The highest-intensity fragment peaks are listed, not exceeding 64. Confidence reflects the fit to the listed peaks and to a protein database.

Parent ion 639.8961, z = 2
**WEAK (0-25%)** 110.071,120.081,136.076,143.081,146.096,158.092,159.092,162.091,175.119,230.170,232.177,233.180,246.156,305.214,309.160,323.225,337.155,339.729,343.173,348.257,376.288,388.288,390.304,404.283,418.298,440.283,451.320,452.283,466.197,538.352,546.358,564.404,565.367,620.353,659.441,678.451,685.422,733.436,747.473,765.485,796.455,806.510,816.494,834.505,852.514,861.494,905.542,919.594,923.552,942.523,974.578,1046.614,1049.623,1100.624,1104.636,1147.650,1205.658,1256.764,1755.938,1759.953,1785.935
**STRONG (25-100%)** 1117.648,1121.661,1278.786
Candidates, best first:
- (tmtpro)-LQLFINAR 95%
Modifications: a TMTpro tag on the N-terminus; Formula: C53[13C]7H100N14[15N]2O14; Mass error: -0.3 ppm; Share of listed intensity explained: 26%; Measured neutral mass: 1277.778 Da; Stretches of unproven order: none
Marked peaks: 175.119 is y1, 246.156 is y2, 620.353 is y5, 733.436 is y6, 861.494 is y7, 418.298 is b1, 546.358 is b2, 659.441 is b3, 806.510 is b4, 919.594 is b5, 158.092 is y1-NH3, 343.173 is y3-NH3, 390.304 is a1, 1278.786 is p, 120.081 is imm. F, 305.214 is tag ion

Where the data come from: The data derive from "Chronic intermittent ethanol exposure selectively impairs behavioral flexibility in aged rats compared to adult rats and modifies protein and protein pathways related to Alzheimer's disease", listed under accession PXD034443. The sample material stems from Rattus norvegicus. The sample: material: hippocampus; time: aged (70 weeks old at start); tmt mix: ethanol gavage and water gavage rats; fraction: 24. Protease: trypsin. Measurements were performed with Q Exactive HF as the instrument.